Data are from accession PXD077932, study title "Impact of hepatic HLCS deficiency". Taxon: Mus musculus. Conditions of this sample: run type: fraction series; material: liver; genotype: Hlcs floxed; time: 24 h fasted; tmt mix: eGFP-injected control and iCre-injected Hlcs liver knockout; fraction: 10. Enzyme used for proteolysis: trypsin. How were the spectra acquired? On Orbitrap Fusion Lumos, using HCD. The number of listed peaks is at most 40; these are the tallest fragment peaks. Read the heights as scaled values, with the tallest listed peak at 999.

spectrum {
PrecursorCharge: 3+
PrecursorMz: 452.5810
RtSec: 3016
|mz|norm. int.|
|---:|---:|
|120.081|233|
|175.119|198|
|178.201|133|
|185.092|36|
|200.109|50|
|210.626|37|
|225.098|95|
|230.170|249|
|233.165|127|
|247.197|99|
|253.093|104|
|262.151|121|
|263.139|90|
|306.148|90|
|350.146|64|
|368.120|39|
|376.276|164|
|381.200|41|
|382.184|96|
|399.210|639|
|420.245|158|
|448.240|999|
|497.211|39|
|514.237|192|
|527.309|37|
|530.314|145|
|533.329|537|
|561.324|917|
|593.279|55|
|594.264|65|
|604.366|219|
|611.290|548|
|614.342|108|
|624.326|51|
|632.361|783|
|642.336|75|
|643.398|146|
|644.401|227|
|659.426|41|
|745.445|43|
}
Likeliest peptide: (+229.16)-W(+31.99)LAIPDHSR
Probability correct: 90%
PTMs: a TMT 6/10/11-plex tag on the N-terminus and dioxidation on W1
Calculated mass: 1354.7196 Da
Mass error: +1.1 ppm
Share of listed intensity explained: 78%
From protein: Enoyl-CoA delta isomerase 1, mitochondrial (Eci1, P42125)
Location: 230-238
Measured neutral mass: 1354.721 Da
Residues the ladder does not order: none
Assignments:
175.119  y1
200.109  y3(2+)
225.098  internal-HS
230.170  whole tag
253.093  internal-DH
262.151  y2
306.148  y5(2+)
350.146  internal-PDH
381.200  y3-18
382.184  y3-17
399.210  y3
420.245  a1
448.240  b1
497.211  y4-17
514.237  y4
533.329  a2
561.324  b2
593.279  y5-18
594.264  y5-17
604.366  a3
611.290  y5
632.361  b3
745.445  b4